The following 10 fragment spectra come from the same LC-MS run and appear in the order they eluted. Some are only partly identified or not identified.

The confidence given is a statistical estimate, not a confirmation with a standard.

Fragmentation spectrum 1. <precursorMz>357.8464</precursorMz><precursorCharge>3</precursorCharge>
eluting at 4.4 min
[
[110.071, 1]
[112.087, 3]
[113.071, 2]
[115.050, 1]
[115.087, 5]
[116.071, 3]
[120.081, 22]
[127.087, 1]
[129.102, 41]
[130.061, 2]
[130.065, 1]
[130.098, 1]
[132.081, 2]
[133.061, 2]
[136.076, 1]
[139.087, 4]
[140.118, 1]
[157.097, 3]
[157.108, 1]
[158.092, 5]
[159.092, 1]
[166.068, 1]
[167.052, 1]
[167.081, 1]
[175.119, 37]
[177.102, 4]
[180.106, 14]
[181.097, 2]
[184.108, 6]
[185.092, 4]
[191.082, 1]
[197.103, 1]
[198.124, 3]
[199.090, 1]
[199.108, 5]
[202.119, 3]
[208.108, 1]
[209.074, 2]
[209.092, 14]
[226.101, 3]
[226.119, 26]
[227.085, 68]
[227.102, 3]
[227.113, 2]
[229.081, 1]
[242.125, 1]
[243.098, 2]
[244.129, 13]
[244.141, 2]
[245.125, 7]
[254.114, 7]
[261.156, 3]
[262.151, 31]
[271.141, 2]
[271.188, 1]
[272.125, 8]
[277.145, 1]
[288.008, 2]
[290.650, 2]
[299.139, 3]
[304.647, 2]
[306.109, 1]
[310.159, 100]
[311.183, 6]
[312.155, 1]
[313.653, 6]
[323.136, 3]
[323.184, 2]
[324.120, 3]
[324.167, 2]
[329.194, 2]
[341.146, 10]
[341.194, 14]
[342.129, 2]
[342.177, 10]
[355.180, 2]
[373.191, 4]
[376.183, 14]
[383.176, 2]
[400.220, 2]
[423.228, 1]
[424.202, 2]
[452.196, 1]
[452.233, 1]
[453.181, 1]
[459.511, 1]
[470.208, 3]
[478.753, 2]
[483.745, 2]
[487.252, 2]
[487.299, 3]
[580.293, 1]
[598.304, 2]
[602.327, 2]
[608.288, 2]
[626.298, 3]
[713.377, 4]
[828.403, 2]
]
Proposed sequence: DKDK[+226.0776]PSR
How sure: 0.90
Monoisotopic mass: 1070.5179 Da | Neutral mass: 1070.517 Da
Fragment assignments: 175.119 -> y1, 262.151 -> y2, 226.119 -> b2-H2O, 341.194 -> y3-H2O, 180.106 -> y3++, 244.129 -> b2, 341.146 -> b3-H2O, 342.177 -> y3-NH3, 245.125 -> y2-NH3, 158.092 -> y1-NH3, 713.377 -> y4, 112.087 -> immonium R-NH3, 227.102 -> b2-NH3, 342.129 -> b3-NH3, 828.403 -> y5, 478.753 -> y6++, 244.141 -> y2-H2O, 598.304 -> internal KDK[+226.0776], 157.108 -> y1-H2O

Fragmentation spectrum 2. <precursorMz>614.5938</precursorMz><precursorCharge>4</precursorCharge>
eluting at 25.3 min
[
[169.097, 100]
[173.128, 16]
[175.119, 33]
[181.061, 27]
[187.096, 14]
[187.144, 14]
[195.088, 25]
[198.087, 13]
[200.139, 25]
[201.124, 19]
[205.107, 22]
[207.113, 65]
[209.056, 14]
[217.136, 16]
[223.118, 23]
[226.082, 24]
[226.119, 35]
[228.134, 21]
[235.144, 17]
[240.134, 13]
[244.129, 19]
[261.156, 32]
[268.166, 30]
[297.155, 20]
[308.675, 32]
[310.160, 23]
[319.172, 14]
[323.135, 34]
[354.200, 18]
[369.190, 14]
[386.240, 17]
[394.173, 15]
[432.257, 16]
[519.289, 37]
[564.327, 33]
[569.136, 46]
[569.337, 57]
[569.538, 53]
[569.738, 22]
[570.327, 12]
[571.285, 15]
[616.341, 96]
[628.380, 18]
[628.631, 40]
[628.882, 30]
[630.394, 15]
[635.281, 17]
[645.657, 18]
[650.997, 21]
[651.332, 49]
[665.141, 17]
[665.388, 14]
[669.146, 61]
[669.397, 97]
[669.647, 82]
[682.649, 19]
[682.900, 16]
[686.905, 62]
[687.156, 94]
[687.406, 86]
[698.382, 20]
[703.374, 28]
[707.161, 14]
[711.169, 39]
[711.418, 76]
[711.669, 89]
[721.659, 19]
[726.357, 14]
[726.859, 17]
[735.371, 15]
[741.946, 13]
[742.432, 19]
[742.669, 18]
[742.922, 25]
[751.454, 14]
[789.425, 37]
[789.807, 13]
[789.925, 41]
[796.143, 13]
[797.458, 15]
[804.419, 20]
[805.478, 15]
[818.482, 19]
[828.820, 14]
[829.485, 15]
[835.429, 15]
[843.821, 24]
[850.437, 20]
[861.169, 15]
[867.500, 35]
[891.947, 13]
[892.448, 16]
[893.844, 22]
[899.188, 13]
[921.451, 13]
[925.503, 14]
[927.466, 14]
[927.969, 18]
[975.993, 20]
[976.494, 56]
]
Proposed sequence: [+57.0215]-VAKDVQVQVAKIDVTTSPSLSGR
How sure: 0.35
Neutral mass: 2454.346 Da
Fragment assignments: 616.341 -> y6, 519.289 -> y5, 175.119 -> y1, 308.675 -> y6++, 703.374 -> y7, 200.139 -> a2, 228.134 -> b2, 698.382 -> b6, 804.419 -> y8, 432.257 -> y4, 797.458 -> b7, 319.172 -> y3, 925.503 -> b8, 570.327 -> b5

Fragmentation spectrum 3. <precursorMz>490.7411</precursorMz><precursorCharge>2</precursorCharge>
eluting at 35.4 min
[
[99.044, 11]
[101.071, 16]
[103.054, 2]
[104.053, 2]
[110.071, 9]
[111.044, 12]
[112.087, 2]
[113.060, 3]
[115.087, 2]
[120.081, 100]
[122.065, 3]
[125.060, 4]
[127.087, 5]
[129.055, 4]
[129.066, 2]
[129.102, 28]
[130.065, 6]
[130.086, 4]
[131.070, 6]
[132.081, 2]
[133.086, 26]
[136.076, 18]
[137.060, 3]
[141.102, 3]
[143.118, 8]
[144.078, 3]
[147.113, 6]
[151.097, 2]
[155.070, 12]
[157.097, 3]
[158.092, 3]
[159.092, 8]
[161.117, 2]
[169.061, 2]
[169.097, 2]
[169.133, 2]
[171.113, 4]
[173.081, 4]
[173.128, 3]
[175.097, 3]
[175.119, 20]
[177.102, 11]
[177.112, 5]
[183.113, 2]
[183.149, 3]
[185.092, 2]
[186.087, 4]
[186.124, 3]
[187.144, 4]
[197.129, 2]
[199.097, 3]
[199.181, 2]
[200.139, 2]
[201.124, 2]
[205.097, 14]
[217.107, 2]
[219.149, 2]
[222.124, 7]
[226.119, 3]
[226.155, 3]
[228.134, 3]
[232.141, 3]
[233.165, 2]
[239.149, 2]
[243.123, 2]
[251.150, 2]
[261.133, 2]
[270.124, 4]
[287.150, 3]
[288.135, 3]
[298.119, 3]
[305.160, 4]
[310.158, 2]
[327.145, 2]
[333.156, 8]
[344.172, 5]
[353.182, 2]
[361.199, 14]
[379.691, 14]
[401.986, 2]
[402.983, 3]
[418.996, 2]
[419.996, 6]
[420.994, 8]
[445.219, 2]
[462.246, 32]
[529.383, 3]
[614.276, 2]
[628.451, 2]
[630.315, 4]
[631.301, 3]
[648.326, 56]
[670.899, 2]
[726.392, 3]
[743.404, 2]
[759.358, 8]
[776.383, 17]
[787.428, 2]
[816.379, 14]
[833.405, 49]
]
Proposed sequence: FGQWTWR
How sure: 0.99
Monoisotopic mass: 979.4664 Da | Neutral mass: 979.468 Da
Fragment assignments: 120.081 -> immonium F, 648.326 -> y4, 833.405 -> y6, 462.246 -> y3, 175.119 -> y1, 776.383 -> y5, 101.071 -> immonium Q, 379.691 -> y5-H2O++, 816.379 -> y6-NH3, 205.097 -> b2, 361.199 -> y2, 177.102 -> a2, 759.358 -> y5-NH3, 159.092 -> immonium W, 333.156 -> b3, 344.172 -> y2-NH3, 270.124 -> internal WT-H2O, 305.160 -> a3, 630.315 -> y4-H2O, 186.087 -> internal GQ, 158.092 -> y1-NH3, 288.135 -> internal WT, 631.301 -> y4-NH3, 445.219 -> y3-NH3, 112.087 -> immonium R-NH3

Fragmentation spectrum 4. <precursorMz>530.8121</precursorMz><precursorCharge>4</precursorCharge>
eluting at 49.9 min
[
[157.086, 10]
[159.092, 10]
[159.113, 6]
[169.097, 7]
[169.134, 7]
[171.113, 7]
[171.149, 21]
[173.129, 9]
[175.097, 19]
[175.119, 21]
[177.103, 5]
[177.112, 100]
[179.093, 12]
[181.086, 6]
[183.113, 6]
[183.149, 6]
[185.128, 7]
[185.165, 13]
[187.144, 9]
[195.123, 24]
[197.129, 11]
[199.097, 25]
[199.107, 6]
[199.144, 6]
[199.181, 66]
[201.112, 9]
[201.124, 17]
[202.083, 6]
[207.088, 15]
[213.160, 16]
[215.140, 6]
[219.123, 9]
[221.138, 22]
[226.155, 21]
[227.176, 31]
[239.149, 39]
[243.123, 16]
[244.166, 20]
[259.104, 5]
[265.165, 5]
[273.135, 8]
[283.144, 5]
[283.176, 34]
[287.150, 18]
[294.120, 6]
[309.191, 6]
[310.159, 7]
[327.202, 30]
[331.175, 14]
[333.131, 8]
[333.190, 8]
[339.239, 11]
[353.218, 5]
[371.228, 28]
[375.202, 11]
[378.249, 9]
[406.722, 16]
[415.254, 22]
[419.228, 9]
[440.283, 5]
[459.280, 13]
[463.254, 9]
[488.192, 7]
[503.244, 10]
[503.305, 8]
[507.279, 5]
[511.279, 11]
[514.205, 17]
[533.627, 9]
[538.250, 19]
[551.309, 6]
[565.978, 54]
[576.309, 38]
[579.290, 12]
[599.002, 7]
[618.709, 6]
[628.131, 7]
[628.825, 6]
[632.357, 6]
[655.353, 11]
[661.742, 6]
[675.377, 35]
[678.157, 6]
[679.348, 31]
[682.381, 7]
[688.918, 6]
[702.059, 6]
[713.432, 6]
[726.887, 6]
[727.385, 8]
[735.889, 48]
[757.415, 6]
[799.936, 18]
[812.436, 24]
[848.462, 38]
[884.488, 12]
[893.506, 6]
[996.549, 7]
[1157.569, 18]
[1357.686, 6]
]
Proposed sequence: unassigned
Neutral mass: 2119.219 Da

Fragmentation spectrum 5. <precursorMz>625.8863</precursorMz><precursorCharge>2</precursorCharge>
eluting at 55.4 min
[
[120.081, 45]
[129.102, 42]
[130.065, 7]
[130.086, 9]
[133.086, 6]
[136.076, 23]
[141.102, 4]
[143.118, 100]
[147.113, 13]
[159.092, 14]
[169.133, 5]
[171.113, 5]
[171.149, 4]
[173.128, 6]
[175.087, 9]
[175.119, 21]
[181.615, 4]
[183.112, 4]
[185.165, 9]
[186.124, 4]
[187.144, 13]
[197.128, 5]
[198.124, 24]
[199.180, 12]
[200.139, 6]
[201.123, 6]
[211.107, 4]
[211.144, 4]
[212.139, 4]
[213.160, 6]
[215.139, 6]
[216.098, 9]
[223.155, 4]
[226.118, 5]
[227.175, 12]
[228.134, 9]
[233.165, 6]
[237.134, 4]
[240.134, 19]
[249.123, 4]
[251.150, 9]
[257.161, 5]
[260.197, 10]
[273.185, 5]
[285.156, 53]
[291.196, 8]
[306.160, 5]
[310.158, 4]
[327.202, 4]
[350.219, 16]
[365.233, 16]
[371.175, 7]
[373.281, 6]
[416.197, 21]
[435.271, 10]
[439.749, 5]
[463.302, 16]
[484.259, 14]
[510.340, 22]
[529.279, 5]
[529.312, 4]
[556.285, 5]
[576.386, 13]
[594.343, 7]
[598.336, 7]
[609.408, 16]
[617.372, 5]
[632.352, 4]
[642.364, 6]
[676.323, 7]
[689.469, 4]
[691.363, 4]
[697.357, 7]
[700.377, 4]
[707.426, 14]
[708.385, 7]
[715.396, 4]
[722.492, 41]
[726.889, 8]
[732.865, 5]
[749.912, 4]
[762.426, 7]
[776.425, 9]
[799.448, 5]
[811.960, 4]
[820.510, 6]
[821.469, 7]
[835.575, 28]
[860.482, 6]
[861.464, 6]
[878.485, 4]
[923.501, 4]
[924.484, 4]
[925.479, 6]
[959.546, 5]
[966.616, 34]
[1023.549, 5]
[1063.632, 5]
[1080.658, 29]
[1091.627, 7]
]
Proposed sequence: [+57.0215]-LNMILVHILK
How sure: 0.85
Monoisotopic mass: 1249.7580 Da | Neutral mass: 1249.758 Da
Fragment assignments: 143.118 -> a1, 285.156 -> b2, 129.102 -> y1-H2O, 722.492 -> y6, 966.616 -> y8, 1080.658 -> y9, 835.575 -> y7, 510.340 -> y4, 416.197 -> b3, 463.302 -> internal ILVH, 350.219 -> internal LVH, 609.408 -> y5, 147.113 -> y1, 260.197 -> y2, 130.086 -> y1-NH3, 860.482 -> b7-H2O, 861.464 -> b7-NH3, 373.281 -> y3, 642.364 -> b5, 257.161 -> a2, 171.113 -> b1, 529.279 -> b4, 1063.632 -> y9-NH3, 617.372 -> prec-NH3++, 439.749 -> b7++, 878.485 -> b7

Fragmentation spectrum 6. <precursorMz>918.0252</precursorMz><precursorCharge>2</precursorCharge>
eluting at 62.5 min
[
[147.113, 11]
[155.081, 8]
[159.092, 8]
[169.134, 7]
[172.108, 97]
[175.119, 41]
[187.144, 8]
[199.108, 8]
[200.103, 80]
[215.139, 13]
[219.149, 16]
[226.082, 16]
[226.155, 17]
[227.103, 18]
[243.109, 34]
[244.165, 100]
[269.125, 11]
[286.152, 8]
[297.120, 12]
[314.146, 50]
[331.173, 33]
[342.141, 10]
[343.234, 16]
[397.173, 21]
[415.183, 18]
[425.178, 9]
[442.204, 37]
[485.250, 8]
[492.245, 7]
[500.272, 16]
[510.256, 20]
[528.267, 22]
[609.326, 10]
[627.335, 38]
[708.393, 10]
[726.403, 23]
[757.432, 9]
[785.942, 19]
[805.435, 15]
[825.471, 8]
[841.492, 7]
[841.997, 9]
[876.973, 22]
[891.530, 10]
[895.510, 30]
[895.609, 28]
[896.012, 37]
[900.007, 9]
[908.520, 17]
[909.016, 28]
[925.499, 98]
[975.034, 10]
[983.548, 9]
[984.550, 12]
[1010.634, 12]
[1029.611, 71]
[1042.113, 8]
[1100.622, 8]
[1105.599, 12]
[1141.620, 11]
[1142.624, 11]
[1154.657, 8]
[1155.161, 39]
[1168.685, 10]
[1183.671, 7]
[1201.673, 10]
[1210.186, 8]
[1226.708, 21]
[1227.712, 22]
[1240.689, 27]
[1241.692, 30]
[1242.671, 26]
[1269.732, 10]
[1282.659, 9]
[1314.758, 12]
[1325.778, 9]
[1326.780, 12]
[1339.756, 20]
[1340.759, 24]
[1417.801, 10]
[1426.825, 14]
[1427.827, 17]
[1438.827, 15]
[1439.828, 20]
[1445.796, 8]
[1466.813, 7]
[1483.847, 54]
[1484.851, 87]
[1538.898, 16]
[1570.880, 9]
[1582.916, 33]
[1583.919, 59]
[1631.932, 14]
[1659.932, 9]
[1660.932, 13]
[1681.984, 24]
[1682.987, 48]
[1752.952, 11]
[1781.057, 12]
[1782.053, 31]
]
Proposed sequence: FVGPFTRPVVTIMTLR selected as M+1
How sure: 0.85
Monoisotopic mass: 1833.0335 Da | Neutral mass: 1834.036 Da (M+1 peak)
Fragment assignments: 1029.611 -> y9, 175.119 -> y1, 909.016 -> prec-NH3++, 785.942 -> y14-NH3++, 908.520 -> prec-H2O++, 219.149 -> a2, 805.435 -> b7, 1631.932 -> a15, 1660.932 -> b15 isotope, 984.550 -> b9-H2O isotope, 1314.758 -> b12, 1168.685 -> y10-NH3, 1269.732 -> y11-NH3, 1417.801 -> a13, 1201.673 -> b11, 1659.932 -> b15, 983.548 -> b9-H2O, 1570.880 -> y14-NH3, 757.432 -> y13-NH3++, 286.152 -> b3-H2O, 1100.622 -> b10, 1445.796 -> b13, 1183.671 -> b11-H2O

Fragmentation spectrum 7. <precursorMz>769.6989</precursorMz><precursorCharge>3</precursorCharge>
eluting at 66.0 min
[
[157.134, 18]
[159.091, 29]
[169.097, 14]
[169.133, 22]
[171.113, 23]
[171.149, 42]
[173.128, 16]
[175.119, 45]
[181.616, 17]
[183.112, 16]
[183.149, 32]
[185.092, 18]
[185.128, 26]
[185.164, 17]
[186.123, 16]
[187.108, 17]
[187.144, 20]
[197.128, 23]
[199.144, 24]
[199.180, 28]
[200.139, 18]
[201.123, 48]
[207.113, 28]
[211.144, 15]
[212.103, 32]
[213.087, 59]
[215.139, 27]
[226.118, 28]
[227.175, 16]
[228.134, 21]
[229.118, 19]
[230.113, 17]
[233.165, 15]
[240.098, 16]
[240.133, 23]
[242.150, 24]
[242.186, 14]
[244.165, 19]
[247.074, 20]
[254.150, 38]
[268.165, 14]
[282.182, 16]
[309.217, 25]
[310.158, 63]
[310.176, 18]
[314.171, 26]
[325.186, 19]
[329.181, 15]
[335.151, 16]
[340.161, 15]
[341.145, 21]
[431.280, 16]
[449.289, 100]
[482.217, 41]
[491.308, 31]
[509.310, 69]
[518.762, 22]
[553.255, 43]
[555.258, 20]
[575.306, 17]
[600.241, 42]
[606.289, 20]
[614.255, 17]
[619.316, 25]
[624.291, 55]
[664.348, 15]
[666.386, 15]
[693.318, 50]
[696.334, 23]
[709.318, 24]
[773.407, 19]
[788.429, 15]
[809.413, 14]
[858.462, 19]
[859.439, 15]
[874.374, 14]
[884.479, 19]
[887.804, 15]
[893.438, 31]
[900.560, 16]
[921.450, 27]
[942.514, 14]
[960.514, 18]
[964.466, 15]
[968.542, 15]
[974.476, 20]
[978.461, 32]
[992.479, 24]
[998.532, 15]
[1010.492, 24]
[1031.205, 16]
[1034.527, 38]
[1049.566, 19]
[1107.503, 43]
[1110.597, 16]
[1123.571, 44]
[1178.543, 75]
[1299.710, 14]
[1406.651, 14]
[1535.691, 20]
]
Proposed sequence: VVDMIDVEDIAEK[+226.0776]AAFC[+57.0215]R
How sure: 0.90
Monoisotopic mass: 2306.0745 Da | Neutral mass: 2306.075 Da
Fragment assignments: 1178.543 -> y8, 624.291 -> y5, 175.119 -> y1, 553.255 -> y4, 1107.503 -> y7, 171.149 -> a2, 482.217 -> y3, 978.461 -> y6, 314.171 -> b3, 199.144 -> b2, 1535.691 -> y11, 335.151 -> y2, 1406.651 -> y10

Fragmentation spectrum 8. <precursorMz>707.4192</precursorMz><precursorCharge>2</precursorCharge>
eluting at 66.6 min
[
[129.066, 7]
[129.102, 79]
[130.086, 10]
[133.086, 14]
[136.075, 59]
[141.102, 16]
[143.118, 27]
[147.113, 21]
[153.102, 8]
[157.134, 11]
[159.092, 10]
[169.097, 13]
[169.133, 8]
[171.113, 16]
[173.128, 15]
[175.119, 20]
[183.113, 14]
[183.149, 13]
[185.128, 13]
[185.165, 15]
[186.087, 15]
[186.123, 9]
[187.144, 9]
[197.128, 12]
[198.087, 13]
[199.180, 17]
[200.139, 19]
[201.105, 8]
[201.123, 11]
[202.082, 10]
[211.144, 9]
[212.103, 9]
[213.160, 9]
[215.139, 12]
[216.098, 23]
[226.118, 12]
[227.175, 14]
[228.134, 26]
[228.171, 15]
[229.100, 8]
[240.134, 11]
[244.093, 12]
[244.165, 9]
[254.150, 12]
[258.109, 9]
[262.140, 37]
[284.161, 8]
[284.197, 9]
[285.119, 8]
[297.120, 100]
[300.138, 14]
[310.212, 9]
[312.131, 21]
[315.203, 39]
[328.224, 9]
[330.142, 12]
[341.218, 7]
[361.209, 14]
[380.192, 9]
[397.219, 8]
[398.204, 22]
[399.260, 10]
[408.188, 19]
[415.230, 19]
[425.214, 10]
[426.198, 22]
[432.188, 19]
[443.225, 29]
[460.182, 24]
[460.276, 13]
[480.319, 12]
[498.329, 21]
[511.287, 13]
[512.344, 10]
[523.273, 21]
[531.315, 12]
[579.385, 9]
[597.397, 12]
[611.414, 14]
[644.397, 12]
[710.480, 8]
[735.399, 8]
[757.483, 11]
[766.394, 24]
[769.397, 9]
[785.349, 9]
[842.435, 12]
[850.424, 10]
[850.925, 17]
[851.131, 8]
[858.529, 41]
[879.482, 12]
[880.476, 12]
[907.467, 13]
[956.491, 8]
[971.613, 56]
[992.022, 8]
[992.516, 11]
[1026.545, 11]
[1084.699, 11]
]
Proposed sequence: GGTNIITLLAVVKD
How sure: 0.99
Monoisotopic mass: 1412.8239 Da | Neutral mass: 1412.824 Da
Fragment assignments: 971.613 -> y9, 858.529 -> y8, 262.140 -> y2, 443.225 -> b5, 216.098 -> b3, 426.198 -> b5-NH3, 312.131 -> b4-H2O, 415.230 -> a5, 361.209 -> y3, 460.276 -> y4, 198.087 -> b3-H2O, 330.142 -> b4, 644.397 -> y6, 531.315 -> y5, 757.483 -> y7, 1084.699 -> y10, 399.260 -> internal TLLA, 425.214 -> b5-H2O, 284.197 -> internal LAV, 310.212 -> internal IIT-H2O, 328.224 -> internal IIT, 341.218 -> internal NII

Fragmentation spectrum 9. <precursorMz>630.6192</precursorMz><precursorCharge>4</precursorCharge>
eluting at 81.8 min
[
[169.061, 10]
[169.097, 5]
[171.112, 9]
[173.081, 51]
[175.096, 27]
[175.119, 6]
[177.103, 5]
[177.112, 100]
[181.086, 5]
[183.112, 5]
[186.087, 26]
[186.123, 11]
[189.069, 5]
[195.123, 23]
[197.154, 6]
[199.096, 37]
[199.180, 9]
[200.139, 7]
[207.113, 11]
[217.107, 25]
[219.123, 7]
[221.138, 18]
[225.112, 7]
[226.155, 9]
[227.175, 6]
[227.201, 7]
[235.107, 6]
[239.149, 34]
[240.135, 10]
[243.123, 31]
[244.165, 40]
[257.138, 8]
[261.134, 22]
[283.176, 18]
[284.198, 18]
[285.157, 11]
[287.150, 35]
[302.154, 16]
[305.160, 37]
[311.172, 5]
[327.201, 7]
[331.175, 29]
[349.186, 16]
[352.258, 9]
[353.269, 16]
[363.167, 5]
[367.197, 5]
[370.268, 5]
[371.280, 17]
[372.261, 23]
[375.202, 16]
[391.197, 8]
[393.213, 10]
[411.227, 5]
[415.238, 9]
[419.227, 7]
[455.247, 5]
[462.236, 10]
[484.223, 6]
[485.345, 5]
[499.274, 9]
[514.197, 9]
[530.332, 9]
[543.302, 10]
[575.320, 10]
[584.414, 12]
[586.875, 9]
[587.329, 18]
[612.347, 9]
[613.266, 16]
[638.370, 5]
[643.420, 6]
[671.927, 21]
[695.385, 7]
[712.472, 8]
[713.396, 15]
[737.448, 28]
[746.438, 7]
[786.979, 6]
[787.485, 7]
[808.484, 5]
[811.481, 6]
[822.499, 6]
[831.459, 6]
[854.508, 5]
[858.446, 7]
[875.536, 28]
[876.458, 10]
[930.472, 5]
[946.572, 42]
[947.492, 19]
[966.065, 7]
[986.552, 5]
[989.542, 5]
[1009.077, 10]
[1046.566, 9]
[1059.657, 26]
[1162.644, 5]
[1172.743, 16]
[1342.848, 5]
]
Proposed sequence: ANVAK[+57.0215]ATYAVMGLLIAYQVLKPK
How sure: 0.40
Neutral mass: 2518.448 Da
Fragment assignments: 946.572 -> y8, 244.165 -> y2, 875.536 -> y7, 737.448 -> y13++, 186.087 -> b2, 1059.657 -> y9, 372.261 -> y3, 671.927 -> y12++, 947.492 -> b9, 284.198 -> y5-NH3++, 1172.743 -> y10, 302.154 -> internal AVM, 713.396 -> b7, 584.414 -> y5, 285.157 -> b3, 876.458 -> b8, 169.061 -> b2-NH3, 462.236 -> internal AYQV, 530.332 -> y9++, 1046.566 -> b10, 586.875 -> y10++, 612.347 -> b6, 226.155 -> y2-H2O, 415.238 -> internal MGLL, 712.472 -> y6, 391.197 -> internal YQV, 858.446 -> b8-H2O, 787.485 -> y14++ isotope, 695.385 -> b7-H2O, 786.979 -> y14++, 643.420 -> y11++, 822.499 -> y15++, 485.345 -> y4, 1342.848 -> y12, 930.472 -> b9-NH3, 363.167 -> internal AYQ

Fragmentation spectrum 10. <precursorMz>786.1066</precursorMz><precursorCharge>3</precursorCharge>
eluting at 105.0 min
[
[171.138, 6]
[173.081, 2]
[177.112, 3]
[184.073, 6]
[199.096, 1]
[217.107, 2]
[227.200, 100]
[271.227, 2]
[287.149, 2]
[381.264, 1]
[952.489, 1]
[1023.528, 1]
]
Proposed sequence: [+57.0215]-KPNLILNVDGVIATAFVDMLR
How sure: 0.20
Other candidates: K[+57.0215]PNLILNVDGVIATAFVDMLR 0.05
The doubt is over which residue is modified.
Neutral mass: 2355.298 Da
Fragment assignments (first sequence): 952.489 -> y8, 1023.528 -> y9

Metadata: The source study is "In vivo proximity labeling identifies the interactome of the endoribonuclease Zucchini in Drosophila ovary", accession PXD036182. The biological source of the sample is Drosophila melanogaster. TurboID proximity labeling in Drosophila ovaries was used to map the proximal proteome of the piRNA biogenesis endoribonuclease Zucchini (Zuc). Biotinylated peptides from ovaries expressing Zuc-TurboID were compared with a control TurboID construct, here a nuclear export signal (NES) TurboID. Ovaries lysed in SDS, acetone precipitated, urea denatured, reduced, alkylated, trypsin digested; biotinylated peptides enriched on streptavidin beads and eluted with acetonitrile/TFA; label-free LC-MS/MS on Orbitrap Eclipse. Experimental condition: material: ovary; genotype: transgenic Zucchini-TurboID; treatment: bait: Zucchini-TurboID; extract: streptavidin-enriched biotinylated peptides. Enzymatic digestion was performed using trypsin. Instrument and fragmentation method: Orbitrap Eclipse, HCD.